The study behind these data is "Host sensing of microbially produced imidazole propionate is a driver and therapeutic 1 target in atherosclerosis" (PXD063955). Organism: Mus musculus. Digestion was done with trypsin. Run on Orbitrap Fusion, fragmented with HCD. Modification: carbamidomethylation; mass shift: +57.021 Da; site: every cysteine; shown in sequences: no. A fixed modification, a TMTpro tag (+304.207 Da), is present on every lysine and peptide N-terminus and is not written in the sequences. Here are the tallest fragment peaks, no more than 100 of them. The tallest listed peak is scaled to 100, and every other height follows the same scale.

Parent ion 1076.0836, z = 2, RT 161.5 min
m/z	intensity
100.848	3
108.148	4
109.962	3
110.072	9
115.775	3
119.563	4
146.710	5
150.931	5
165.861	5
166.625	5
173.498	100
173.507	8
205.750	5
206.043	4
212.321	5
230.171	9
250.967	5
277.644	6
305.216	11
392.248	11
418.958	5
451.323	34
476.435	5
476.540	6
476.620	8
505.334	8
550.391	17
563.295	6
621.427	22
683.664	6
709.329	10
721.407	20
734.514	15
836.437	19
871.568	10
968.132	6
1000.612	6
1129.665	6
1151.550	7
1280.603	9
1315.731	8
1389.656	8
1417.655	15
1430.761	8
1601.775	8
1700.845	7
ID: SLTN[Deamidated]DWEEHLAVK 98%
Modified residues: deamidation on N4 | Formula: C84[13C]14H153N19[15N]4O30 | Calculated monoisotopic mass: 2150.1505 Da | Precursor mass error: +1.0 ppm | Matched intensity: 55% | Precursor neutral mass: 2150.153 Da
Peak identities:
110.072 imm H
305.216 cleaved tag
392.248 b1
451.323 y1
505.334 b2
550.391 y2
621.427 y3
709.329 b9^2
721.407 b4
734.514 y4
836.437 b5
871.568 y5
1000.612 y6
1129.665 y7
1151.550 b7
1280.603 b8
1315.731 y8
1389.656 a9
1417.655 b9
1430.761 y9
1601.775 b11
1700.845 b12